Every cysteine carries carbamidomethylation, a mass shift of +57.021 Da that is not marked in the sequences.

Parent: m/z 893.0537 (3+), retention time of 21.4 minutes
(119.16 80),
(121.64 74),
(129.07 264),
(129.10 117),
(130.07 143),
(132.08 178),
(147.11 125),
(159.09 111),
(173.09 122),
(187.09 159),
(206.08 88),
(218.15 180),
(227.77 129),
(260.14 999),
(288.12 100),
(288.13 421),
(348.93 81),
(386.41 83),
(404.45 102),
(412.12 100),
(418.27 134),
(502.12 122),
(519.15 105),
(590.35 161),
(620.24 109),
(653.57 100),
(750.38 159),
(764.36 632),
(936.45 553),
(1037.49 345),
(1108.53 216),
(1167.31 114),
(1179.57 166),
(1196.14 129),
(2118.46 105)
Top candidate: TWQDCDYKDSAQAATGECTATVAK
Probability: 0.90
PTMs: only the fixed ones
Calculated monoisotopic mass: 2676.1432 Da
Precursor error: -1.5 ppm
Matched intensity: 59%
Backbone bonds with an ion: 10 of 23
Observed mass: 2676.139 Da
Order taken from the database: T1-W2, Q3-Q12, G16-E17, T19-A20, T21-V22
Annotation:
- y1, 147.11
- y2, 218.15
- y4, 418.27
- y6, 590.35
- y7, 750.38
- y9, 936.45
- y10, 1037.49
- y11, 1108.53
- y12, 1179.57
- b2, 288.13
- y1-H2O, 129.10
- a2, 260.14
- internal-AT, 173.09
- internal-TGE, 288.12
- internal-QDCD, 519.15
- immonium W, 159.09

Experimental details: The peptides result from digestion with trypsin. Instrument: Q Exactive.